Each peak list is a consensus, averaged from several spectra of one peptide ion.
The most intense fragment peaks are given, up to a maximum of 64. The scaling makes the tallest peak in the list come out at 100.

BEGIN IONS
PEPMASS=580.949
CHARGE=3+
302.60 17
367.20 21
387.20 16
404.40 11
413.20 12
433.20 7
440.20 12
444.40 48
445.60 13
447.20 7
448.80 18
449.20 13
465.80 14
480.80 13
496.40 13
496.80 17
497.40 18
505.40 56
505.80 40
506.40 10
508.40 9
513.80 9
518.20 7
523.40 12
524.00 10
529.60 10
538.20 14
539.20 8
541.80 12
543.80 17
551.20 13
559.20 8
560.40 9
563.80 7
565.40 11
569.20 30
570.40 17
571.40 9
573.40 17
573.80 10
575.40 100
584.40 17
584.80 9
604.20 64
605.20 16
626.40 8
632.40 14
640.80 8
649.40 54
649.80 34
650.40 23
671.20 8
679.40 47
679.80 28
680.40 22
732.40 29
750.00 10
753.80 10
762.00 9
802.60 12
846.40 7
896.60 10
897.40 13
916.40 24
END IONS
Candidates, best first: {"QPASPGSTVAIQC(cam)GPDR": "99%"}
Modified residues: carbamidomethylation on C13
Share of listed intensity explained: 37%
Residues whose order the peaks leave open: Q1-S4, P5-G6, S7-T8, P15-R17
Matched peaks:
m/z 387.20: y3
m/z 413.20: b9^2
m/z 444.40: y4
m/z 448.80: b10^2
m/z 505.40: b11^2
m/z 508.40: y9^2
m/z 538.20: b6
m/z 569.20: b12^2
m/z 604.20: y5
m/z 605.20: y5 iso1
m/z 649.40: b13^2
m/z 679.40: y13^2
m/z 732.40: y6
m/z 916.40: y8

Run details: Biological source: Danio rerio. Fragmentation was done with CID. The fragment scans are low resolution (about ±0.5 m/z).